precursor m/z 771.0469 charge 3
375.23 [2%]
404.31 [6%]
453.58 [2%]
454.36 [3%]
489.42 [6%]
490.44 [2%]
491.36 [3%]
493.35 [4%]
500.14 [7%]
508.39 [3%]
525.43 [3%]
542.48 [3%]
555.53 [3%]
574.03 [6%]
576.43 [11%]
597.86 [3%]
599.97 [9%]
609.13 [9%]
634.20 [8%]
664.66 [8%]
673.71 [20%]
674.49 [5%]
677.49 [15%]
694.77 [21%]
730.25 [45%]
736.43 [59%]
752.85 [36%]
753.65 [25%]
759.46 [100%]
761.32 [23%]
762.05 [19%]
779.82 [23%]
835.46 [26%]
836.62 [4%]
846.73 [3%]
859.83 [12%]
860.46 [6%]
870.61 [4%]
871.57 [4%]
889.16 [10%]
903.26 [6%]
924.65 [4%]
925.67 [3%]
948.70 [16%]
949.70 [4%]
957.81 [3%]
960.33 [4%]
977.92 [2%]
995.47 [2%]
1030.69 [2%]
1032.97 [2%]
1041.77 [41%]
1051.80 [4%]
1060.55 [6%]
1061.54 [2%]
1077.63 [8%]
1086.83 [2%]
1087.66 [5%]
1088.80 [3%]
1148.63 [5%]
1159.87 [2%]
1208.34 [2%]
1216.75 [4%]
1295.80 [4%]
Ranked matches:
#1 QTPAHHTDKFAELVC[Carbamidomethyl]SNSLR, 99%
Molecular formula: C98H155N31O32S
Calculated monoisotopic mass: 2310.1175 Da
Share of listed intensity explained: 40%
Cleavages seen: 10 of 19
Protein's organism: Staphylococcus aureus
Stretches of unproven order: Q1-T2, P3-H5, H6-K9, E12-L13, S18-R20
Peak labels: {"y3": 375.23, "y4": 489.42, "y4 iso1": 490.44, "y5": 576.43, "b11-H2O^2": 609.13, "b12-H2O^2 or b12-NH3^2": 673.71, "y18^3": 694.77, "y6": 736.43, "b14-H2O^2 or b14-NH3^2": 779.82, "y7": 835.46, "y7 iso1": 836.62, "b15-H2O^2 or b15-NH3^2": 859.83, "y15^2": 889.16, "y8 or y16-H2O^2": 948.70, "y18^2": 1041.77, "y9": 1077.63, "y10": 1148.63, "y11": 1295.80}

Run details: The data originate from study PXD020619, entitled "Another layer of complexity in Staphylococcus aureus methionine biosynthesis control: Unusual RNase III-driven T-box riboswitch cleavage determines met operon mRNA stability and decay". Taxon: Staphylococcus aureus subsp. aureus str. Newman. Recorded for this sample: strain: Newman; material: cells; medium: chemically defined medium without methionine; treatment: methionine addition after methionine deprivation; dose: 10 mM methionine. The proteins were cleaved with trypsin. Low-resolution MS/MS; allow 0.5 m/z on fragment masses.